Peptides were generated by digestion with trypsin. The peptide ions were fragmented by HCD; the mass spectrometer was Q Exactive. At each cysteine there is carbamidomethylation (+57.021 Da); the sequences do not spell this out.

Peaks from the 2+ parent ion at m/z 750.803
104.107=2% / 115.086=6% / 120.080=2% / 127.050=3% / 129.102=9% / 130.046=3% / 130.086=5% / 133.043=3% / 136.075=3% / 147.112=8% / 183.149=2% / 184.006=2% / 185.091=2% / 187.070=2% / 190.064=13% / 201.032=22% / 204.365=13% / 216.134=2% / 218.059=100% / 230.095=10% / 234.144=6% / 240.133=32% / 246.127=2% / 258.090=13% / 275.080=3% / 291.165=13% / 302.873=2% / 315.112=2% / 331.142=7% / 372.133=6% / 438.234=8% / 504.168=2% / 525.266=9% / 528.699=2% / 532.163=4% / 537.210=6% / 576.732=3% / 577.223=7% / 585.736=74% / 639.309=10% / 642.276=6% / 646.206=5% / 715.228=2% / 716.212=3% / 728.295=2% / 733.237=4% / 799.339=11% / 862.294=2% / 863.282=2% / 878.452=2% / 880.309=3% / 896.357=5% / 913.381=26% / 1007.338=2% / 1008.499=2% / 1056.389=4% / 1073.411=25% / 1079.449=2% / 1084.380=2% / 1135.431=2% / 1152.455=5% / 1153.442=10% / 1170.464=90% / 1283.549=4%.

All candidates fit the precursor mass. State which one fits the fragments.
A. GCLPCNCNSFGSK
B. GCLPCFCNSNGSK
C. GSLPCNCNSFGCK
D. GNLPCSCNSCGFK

Option A, GCLPCNCNSFGSK.

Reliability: firm
Peak annotations: 120.080 imm(F), 129.102 y1-H2O, 130.086 y1-NH3, 133.043 imm(C(cam)), 147.112 y1, 190.064 a2, 216.134 y2-H2O, 218.059 b2, 230.095 PC-CO internal, 234.144 y2, 258.090 PC internal, 275.080 CN internal, 291.165 y3, 331.142 b3, 372.133 PCN internal, 438.234 y4, 525.266 y5, 528.699 y9-NH3²⁺, 532.163 PCNC internal, 537.210 y9²⁺, 576.732 y10-H2O²⁺, 577.223 y10-NH3²⁺, 585.736 y10²⁺, 639.309 y6, 642.276 y11²⁺, 646.206 PCNCN internal, 733.237 PCNCNS internal, 799.339 y7, 862.294 b7, 896.357 y8-NH3, 913.381 y8, 1056.389 y9-NH3, 1073.411 y9, 1152.455 y10-H2O, 1153.442 y10-NH3, 1170.464 y10, 1283.549 y11